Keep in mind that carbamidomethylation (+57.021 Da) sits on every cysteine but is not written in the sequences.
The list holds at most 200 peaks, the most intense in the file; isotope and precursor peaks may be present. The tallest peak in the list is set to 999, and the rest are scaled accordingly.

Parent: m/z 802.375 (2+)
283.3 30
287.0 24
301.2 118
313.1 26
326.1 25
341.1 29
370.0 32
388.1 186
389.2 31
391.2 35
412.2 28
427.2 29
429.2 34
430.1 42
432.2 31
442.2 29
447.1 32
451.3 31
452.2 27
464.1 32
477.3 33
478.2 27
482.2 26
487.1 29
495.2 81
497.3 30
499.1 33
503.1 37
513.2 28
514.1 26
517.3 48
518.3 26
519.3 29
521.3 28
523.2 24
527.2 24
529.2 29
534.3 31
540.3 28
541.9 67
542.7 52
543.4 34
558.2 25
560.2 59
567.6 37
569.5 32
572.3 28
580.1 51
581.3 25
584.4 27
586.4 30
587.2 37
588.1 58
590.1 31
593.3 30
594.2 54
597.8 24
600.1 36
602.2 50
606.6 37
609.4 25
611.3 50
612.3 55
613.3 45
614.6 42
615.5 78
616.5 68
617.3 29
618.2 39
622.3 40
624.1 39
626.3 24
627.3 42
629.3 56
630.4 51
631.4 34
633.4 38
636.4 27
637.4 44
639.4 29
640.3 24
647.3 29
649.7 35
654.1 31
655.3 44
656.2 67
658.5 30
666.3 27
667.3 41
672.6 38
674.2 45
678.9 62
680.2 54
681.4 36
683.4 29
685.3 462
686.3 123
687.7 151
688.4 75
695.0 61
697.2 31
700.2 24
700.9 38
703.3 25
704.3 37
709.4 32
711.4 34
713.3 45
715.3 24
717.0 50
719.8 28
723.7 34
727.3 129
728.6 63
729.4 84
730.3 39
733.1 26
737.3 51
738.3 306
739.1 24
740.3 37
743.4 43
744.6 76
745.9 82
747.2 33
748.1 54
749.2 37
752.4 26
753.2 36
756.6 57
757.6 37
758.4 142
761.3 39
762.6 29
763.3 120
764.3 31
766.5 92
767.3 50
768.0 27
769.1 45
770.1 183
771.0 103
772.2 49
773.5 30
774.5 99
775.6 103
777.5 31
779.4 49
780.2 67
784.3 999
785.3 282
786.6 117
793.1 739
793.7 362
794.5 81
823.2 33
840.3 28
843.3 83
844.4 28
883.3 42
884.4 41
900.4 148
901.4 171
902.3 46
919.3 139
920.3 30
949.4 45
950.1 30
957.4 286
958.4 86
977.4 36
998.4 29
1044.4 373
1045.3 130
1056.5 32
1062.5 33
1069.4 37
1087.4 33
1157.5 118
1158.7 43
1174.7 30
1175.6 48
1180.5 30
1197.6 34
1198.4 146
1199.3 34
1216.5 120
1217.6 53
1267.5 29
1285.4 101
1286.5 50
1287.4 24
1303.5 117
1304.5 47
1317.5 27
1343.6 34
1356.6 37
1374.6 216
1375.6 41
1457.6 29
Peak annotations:
- y3+, 301.2
- y4+, 388.1
- y4+ M+1, 389.2
- b4-H2O+, 429.2
- b4-NH3+, 430.1
- b4+, 447.1
- y5+, 517.3
- b5+, 560.2
- y7-H2O+, 667.3
- y7+, 685.3
- y7+ M+1, 686.3
- b7+, 704.3
- b8+, 761.3
- precursor-H2O++, 793.1
- y9+, 843.3
- y9+ M+1, 844.4
- y10+, 900.4
- b10-H2O+, 901.4
- b10+, 919.3
- b10+ M+1, 920.3
- y11+, 957.4
- y11+ M+1, 958.4
- b11-H2O+, 998.4
- y12+, 1044.4
- y12+ M+1, 1045.3
- b12-H2O+, 1069.4
- b12+, 1087.4
- y13+, 1157.5
- y13+ M+1, 1158.7
- b13-H2O+, 1198.4
- b13-H2O+ M+1, 1199.3
- b13+, 1216.5
- b13+ M+1, 1217.6
- b14-H2O+, 1285.4
- b14+, 1303.5
- b14+ M+1, 1304.5
- y14+, 1317.5
- y15-H2O+, 1356.6
- y15+, 1374.6
- y15+ M+1, 1375.6
- b16+, 1457.6
Best candidate: TQGCLSGGGTPAESPGK - 99%
Modifications: only the fixed ones | Elemental formula: C64H106N20O26S | Calculated mass: 1602.7308 Da

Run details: Sample conditions: run type: standard; material: synthetic tryptic peptide pool. How were the spectra acquired? On Orbitrap Fusion ETD, using CID. MS2 resolution: low (0.5 m/z tolerance). The peptides are synthetic standards.